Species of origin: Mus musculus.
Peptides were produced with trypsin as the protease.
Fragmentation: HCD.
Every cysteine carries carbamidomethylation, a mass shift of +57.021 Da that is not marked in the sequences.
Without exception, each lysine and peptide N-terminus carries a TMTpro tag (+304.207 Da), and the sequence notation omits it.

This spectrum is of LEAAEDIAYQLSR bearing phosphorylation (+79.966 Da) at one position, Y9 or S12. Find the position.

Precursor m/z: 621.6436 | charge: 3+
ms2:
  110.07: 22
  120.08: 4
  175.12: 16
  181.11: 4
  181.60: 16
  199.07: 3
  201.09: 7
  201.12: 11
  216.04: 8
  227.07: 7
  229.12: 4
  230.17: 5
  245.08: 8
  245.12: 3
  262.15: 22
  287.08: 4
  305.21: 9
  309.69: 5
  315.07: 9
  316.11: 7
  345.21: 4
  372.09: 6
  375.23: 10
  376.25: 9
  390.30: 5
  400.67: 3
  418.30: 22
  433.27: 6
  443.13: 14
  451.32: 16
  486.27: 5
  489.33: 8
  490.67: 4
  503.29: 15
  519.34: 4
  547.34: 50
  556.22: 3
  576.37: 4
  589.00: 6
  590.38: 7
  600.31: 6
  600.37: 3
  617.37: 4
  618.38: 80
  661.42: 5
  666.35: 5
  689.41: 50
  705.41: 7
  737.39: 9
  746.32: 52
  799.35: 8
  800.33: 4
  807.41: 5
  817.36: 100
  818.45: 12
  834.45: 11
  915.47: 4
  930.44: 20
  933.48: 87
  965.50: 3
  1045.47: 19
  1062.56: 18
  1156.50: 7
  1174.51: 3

site: Y9 | peptide: LEAAEDIAY(+79.97)QLSR. On the basis of y2 at 262.15, y3 at 375.23 and y4 at 503.29, the site that fits is Y9, not S12.

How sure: 99%
Peaks accounted for:
- y1, 175.12
- EA internal, 201.09
- LS internal, 201.12
- imm Y(ph), 216.04
- ED-H2O internal, 227.07
- DI internal, 229.12
- ED internal, 245.08
- y2-NH3, 245.12
- y2, 262.15
- AY(+79.97)-CO internal, 287.08
- intact tag, 305.21
- AY(+79.97) internal, 315.07
- AED internal, 316.11
- Y(+79.97)Q internal, 372.09
- y3, 375.23
- a1, 390.30
- y6-NH3 2+, 400.67
- b1, 418.30
- AY(+79.97)Q internal, 443.13
- y4-NH3, 486.27
- y4, 503.29
- a2, 519.34
- b2, 547.34
- IAY(+79.97)Q internal, 556.22
- a3, 590.38
- b3-H2O, 600.37
- b3, 618.38
- a4, 661.42
- b4, 689.41
- y5, 746.32
- y6-H2O, 799.35
- y6-NH3, 800.33
- y6, 817.36
- b5, 818.45
- b6-H2O, 915.47
- y7, 930.44
- b6, 933.48
- y8, 1045.47
- y9-H2O, 1156.50
- y9, 1174.51